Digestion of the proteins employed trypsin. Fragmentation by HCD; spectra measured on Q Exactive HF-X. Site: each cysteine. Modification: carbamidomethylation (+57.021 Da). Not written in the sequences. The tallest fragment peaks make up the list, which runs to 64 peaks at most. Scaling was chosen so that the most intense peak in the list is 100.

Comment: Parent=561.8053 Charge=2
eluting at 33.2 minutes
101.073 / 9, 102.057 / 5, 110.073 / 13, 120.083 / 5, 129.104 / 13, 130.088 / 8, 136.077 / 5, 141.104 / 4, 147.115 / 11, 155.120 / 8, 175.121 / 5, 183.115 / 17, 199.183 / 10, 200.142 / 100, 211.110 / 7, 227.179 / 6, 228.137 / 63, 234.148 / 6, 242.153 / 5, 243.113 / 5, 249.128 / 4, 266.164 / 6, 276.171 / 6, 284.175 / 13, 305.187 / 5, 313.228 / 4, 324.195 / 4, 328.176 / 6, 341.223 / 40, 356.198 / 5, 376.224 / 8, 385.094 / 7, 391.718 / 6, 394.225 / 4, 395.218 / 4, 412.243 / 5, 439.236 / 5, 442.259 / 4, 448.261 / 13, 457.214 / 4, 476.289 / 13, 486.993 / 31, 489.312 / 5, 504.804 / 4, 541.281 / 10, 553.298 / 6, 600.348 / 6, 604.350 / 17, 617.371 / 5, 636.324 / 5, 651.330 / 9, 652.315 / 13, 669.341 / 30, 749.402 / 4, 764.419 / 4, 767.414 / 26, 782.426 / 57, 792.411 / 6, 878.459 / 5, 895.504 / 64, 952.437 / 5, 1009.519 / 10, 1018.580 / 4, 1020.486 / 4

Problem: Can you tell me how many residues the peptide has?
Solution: Residue count: 9.

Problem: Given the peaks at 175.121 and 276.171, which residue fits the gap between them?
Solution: A residue mass of 101.048, that of threonine (T), matches the observed gap of 101.050.

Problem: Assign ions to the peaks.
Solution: 175.121: y1; 276.171: y2; 476.289: y4; 604.350: y5; 767.414: y6; 1009.519: y8; 228.137: b2; 356.198: b3; 749.402: y6-H2O; 439.236: y7-H2O 2+; 211.110: b2-NH3; 200.142: a2; 553.298: parent-NH3 2+; 101.073: imm(Q); 136.077: imm(Y)

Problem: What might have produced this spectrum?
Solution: INQYQSLTR
Match probability: 0.99

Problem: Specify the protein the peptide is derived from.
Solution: Transmembrane protein (MX635_02190, A0AAW8R6C0, Carnobacterium divergens), residues 275 to 283 (other genes whose proteins hold it: 1).

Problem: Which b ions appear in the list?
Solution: b2 and b3.

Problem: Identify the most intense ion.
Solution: m/z 200.142, ion a2, the first 2 residues (IN), charge 1+, minus CO.